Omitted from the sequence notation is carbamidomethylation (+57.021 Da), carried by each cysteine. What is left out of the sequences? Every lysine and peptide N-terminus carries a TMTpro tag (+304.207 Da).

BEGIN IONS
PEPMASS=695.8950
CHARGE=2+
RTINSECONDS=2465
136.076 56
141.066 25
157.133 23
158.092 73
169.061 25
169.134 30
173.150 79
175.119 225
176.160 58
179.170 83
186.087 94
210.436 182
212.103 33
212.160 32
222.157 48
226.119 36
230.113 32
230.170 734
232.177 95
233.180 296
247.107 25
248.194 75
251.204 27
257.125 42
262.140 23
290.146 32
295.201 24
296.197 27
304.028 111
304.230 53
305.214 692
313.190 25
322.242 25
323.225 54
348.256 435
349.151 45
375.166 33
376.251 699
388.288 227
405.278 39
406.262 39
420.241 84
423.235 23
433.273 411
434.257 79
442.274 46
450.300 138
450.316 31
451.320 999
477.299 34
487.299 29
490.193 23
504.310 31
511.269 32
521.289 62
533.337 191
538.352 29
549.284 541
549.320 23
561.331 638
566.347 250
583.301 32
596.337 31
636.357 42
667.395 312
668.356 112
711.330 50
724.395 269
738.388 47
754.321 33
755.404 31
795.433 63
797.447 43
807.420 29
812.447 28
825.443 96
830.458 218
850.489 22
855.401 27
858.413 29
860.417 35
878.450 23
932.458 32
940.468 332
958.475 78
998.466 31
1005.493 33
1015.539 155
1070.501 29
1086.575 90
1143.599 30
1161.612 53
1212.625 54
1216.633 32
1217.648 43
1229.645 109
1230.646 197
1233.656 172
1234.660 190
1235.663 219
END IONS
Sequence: AGQYTDK (confident)
Molecular formula: C49[13C]14H101N11[15N]4O19 | Monoisotopic mass: 1389.7749 Da | Error: +0.4 ppm | Share of listed intensity explained: 50% | From protein: Complement C3 (C3, P01026) | Position in protein: 682-688
Assigned peaks:
451.320,y1+
566.347,y2+
667.395,y3+
830.458,y4+
1015.539,y6+
376.251,b1+
433.273,b2+
561.331,b3+
724.395,b4+
825.443,b5+
940.468,b6+
549.320,y2-NH3+
812.447,y4-H2O+
348.256,a1+
405.278,a2+
533.337,a3+
797.447,a5+
158.092,internal GQ-CO
186.087,internal GQ
349.151,internal GQY
136.076,Y immonium
305.214,intact tag

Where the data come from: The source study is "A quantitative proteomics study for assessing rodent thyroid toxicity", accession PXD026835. Biological source: Rattus norvegicus. Recorded for this sample: strain: Wistar (RjHan:WI), male; material: liver; fraction: 2. The peptides result from digestion with trypsin. The measurements used Q Exactive HF as the mass spectrometer and HCD for fragmentation.